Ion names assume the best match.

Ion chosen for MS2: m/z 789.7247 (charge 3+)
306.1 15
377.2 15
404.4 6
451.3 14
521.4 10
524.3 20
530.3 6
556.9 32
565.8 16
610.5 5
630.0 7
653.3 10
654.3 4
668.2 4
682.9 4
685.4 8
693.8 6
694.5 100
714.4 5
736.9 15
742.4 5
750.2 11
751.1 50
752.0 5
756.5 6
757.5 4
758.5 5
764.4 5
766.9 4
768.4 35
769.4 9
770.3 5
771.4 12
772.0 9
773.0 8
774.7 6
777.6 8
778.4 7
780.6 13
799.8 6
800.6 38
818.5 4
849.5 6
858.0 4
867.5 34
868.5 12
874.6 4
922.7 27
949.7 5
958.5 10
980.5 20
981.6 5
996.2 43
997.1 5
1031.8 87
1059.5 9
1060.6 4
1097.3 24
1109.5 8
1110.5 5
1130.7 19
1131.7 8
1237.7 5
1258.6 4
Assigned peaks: 306.1 [y2], 377.2 [y3], 524.3 [y4], 653.3 [y5], 768.4 [y6], 867.5 [y7], 980.5 [y8], 1109.5 [y9], 1237.7 [y10], 404.4 [b1], 714.4 [b3], 958.5 [b5], 1059.5 [b6], 1130.7 [b7], 565.8 [b7++], 1258.6 [b8], 630.0 [b8++], 694.5 [b9++], 751.1 [b10++], 800.6 [b11++], 858.0 [b12++], 922.7 [b13++], 996.2 [b14++], 1031.8 [b15++], 1097.3 [b16++], 818.5 [y14-H2O++], 685.4 [b9-H2O++], 654.3 [y5 iso1], 769.4 [y6 iso1], 868.5 [y7 iso1], 981.6 [y8 iso1], 1060.6 [b6 iso1], 1110.5 [y9 iso1], 1131.7 [b7 iso1]
Matches:
* [TMTpro]-VYFDETAQEIVDEFAMR, confident, 99%
Chemical formula: C100[13C]7H160N22[15N]2O34S | Theoretical neutral mass: 2366.1425 Da | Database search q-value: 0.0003 | Taxon: Homo sapiens | Measured neutral mass: 2366.152 Da

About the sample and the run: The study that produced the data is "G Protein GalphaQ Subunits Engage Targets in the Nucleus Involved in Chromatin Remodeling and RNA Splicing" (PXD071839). Origin (species): Homo sapiens. Sample details: strain: HEK293A; material: cells; extract: streptavidin pulldown of biotinylated proteins; multiplexed conditions: Galphaq(Q209L)-TurboID, Galphaq(wild type)-TurboID, TurboID-CaaX control. Digestion protease: trypsin. Instrument = Orbitrap Fusion; fragmentation = CID. Expect fragment mass errors of up to 0.5 m/z.